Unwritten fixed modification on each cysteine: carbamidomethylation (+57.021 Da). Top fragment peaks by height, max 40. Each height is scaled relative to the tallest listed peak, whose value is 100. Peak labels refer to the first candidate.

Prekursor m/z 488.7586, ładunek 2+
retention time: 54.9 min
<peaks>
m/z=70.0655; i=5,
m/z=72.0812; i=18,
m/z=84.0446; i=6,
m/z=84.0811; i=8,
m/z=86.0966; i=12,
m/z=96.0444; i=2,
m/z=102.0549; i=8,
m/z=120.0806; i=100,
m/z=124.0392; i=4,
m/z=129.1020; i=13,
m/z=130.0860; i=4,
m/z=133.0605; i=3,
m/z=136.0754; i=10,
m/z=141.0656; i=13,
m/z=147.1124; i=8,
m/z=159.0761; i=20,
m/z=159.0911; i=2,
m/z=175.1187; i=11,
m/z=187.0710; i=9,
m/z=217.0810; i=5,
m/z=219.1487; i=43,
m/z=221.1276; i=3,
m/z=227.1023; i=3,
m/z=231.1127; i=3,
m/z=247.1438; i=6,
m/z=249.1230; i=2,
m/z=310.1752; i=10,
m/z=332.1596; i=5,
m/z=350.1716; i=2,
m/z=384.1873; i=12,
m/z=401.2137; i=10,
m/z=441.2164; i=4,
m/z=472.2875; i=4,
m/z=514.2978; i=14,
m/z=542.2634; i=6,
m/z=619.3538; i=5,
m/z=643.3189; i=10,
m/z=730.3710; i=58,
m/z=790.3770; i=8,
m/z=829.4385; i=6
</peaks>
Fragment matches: 175.1187 -> y1, 401.2137 -> y3, 514.2978 -> y4, 730.3710 -> y6, 829.4385 -> y7, 247.1438 -> b2, 384.1873 -> y3-NH3, 219.1487 -> a2, 217.0810 -> internal SE, 227.1023 -> internal PE, 70.0655 -> imm. P, 72.0812 -> imm. V, 84.0446 -> imm. E-H2O, 86.0966 -> imm. L/I, 102.0549 -> imm. E, 120.0806 -> imm. F
Top candidate: FVSELPER
Certainty: almost certain, 99%
Mods: none; Error: +0.1 ppm; Matched intensity: 67%; Observed mass: 975.503 Da

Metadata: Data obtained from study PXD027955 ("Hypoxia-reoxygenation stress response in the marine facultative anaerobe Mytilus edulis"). This sample is of Mytilus edulis origin. Conditions of this sample: material: digestive gland mitochondria; extract: phosphoprotein enrichment; treatment: hypoxia-reoxygenation (10 min anoxia, 15 min reoxygenation). Proteolysis was carried out with trypsin. Instrument | Q Exactive.